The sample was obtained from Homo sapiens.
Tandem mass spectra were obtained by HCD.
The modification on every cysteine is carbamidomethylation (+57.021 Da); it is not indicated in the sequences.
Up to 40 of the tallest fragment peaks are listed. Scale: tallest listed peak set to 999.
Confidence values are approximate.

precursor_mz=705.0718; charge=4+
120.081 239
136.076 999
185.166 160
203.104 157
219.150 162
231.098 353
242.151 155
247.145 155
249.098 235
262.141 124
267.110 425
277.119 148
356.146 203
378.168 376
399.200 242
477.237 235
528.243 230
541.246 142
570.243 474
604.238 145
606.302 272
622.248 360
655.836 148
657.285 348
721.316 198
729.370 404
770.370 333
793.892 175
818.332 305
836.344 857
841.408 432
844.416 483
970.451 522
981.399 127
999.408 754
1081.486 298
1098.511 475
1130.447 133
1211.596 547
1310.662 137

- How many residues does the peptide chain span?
  A total of 23 residues.

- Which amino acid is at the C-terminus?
  The residue is lysine (K).

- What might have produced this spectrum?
  EHPEEVDYMTEFVIQEALEEHDK
Confidence in the match: 99%
Other candidates: -

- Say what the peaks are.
  F immonium (120.081) | Y immonium (136.076) | internal-TE-28 (203.104) | internal-FV-28 (219.150) | internal-TE (231.098) | internal-IQ (242.151) | internal-FV (247.145) | b_2-18 (249.098) | y_2 (262.141) | b_2 (267.110) | internal-EF (277.119) | internal-PEE (356.146) | internal-VDY (378.168) | y_3 (399.200) | internal-TEFV (477.237) | y_4 (528.243) | y_9-17^2 (541.246) | internal-PEEVD (570.243) | b_5-18 (604.238) | y_10^2 (606.302) | b_5 (622.248) | y_11^2 (655.836) | y_5 (657.285) | b_6 (721.316) | y_12^2 (729.370) | y_6 (770.370) | y_13^2 (793.892) | b_7-18 (818.332) | b_7 (836.344) | y_7 (841.408) | y_14^2 (844.416) | y_8 (970.451) | b_8-18 (981.399) | b_8 (999.408) | y_9-17 (1081.486) | y_9 (1098.511) | b_9 (1130.447) | y_10 (1211.596) | y_11 (1310.662)